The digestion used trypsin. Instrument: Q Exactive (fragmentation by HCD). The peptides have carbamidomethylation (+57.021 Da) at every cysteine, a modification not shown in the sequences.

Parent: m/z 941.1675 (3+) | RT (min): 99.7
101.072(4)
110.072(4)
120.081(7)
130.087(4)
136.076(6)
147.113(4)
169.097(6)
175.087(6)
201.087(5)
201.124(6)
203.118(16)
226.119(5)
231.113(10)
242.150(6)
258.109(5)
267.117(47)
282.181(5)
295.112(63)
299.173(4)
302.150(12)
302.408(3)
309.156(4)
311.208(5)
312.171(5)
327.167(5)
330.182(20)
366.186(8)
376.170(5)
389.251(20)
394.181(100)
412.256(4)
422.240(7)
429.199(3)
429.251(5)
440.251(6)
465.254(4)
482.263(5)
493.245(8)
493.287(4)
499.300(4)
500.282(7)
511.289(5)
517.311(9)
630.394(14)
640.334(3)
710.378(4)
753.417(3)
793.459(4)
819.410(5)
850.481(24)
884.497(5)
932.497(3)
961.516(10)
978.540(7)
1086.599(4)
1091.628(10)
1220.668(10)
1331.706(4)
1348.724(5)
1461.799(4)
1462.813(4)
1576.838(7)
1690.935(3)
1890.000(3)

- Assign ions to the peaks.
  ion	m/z
y1	147.113
y2	389.251
y3	517.311
y4	630.394
y5	793.459
y6	850.481
y7	978.540
y8	1091.628
y9	1220.668
y10	1348.724
y11	1461.799
y12	1576.838
y15	1890.000
b2	295.112
b3	394.181
b4	493.245
b8	819.410
b9	932.497
y1-NH3	130.087
y3-H2O	499.300
y3-NH3	500.282
y7-NH3	961.516
y10-NH3	1331.706
b2-CH4SO	231.113
b3-CH4SO	330.182
b3-H2O	376.170
b4-CH4SO	429.251
a2	267.117
a3	366.186
a4	465.254
internal PA	169.097
internal AE	201.087
internal VT	201.124
internal GPA	226.119
internal LQ	242.150
internal QE	258.109
internal PAL	282.181
internal LQG	299.173
internal TGPA	327.167
internal AEID	429.199
internal PALAE	482.263
Imm-Q	101.072
Imm-F	120.081
Imm-Y	136.076
y11 isotope	1462.813

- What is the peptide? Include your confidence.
  M(ox)FVVTGPALAEIDLQELQGYLQK(gg)K (confidence 99%)

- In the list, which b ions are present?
  b2, b3, b4, b8 and b9.

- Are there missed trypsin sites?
  None were missed.

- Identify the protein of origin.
  Anaphase-promoting complex subunit 2 (ANAPC2, Q9UJX6), residues 779 to 802.

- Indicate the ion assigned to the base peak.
  mz=394.181; ion=b3; description=the first 3 residues (MFV), charge 1+